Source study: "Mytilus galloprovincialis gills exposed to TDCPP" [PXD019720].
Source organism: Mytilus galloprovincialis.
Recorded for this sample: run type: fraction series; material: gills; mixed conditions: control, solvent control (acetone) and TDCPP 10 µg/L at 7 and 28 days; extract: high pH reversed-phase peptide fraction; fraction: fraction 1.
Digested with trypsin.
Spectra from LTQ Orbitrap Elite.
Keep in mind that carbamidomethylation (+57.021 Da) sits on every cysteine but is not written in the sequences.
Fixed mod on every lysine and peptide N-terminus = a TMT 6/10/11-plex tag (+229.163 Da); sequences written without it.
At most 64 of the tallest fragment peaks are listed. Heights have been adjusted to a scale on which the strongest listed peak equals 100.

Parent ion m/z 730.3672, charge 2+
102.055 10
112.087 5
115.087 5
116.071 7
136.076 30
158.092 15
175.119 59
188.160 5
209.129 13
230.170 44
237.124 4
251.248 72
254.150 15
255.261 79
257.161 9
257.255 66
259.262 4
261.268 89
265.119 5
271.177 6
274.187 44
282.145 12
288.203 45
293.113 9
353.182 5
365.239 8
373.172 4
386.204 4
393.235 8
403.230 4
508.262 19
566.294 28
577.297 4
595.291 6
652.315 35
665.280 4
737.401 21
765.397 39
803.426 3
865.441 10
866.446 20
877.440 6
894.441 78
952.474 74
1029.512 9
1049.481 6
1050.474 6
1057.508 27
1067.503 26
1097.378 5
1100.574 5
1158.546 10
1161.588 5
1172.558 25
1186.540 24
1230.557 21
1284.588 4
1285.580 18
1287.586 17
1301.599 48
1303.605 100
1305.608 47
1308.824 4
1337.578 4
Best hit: YDSGLEYEVR (0.99)
Chemical formula: C62[13C]4H99N14[15N]O22
Precursor error: +0.3 ppm
Matched intensity: 47%
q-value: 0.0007
Fragment ions: b6 (894.441), y8 (952.474), y1 (175.119), y2 (274.187), tag ion (230.170), b5 (765.397), b4 (652.315), imm(Y) (136.076), y4 (566.294), b7 (1057.508), y9 (1067.503), b8 (1186.540), a5 (737.401), a6 (866.446), b2 (508.262), y1-NH3 (158.092), imm(E) (102.055), a8 (1158.546), y7 (865.441), y2-NH3 (257.161), a7 (1029.512), a1 (365.239), b1 (393.235), y9-NH3 (1050.474), b3 (595.291), y9-H2O (1049.481), imm(R-NH3) (112.087), internal DSGL (373.172), y3-NH3 (386.204), y3 (403.230)